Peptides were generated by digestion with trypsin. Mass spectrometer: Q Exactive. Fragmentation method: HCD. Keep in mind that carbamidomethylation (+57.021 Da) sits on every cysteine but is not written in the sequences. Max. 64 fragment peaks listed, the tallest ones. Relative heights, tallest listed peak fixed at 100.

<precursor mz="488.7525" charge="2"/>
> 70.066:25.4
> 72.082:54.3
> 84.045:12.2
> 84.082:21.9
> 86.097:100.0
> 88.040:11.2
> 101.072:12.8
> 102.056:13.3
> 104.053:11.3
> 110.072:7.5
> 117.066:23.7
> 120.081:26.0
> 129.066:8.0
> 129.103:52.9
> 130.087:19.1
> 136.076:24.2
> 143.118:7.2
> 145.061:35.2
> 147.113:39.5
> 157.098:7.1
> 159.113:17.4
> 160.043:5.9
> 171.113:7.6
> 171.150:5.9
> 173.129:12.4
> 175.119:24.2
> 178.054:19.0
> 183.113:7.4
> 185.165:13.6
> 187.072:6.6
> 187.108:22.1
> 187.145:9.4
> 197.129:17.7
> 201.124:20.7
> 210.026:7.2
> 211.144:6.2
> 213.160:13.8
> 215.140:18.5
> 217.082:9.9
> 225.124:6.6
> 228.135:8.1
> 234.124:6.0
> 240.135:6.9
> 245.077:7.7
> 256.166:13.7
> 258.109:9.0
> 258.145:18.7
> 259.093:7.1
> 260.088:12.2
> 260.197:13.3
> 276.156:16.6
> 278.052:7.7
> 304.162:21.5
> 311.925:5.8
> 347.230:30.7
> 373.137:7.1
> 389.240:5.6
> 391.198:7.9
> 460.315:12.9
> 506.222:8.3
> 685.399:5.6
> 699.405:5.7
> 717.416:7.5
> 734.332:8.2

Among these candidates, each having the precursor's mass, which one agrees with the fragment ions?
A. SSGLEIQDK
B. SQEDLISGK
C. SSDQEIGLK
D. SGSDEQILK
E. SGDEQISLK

SGDEQISLK (E). The number of matched b and y ions is 1 for A, 1 for B, 2 for C, 3 for D and 7 for E.

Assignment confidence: 0.99
Ions assigned: y1 = 147.113; y2 = 260.197; y3 = 347.230; y4 = 460.315; y6 = 717.416; b2 = 145.061; b3 = 260.088; y1-18 = 129.103; y1-17 = 130.087; y6-18 = 699.405; a2 = 117.066; internal DEQ = 373.137; imm(E-18) = 84.045; imm(K-17) = 84.082; imm(L/I) = 86.097; imm(D) = 88.040; imm(Q) = 101.072; imm(E) = 102.056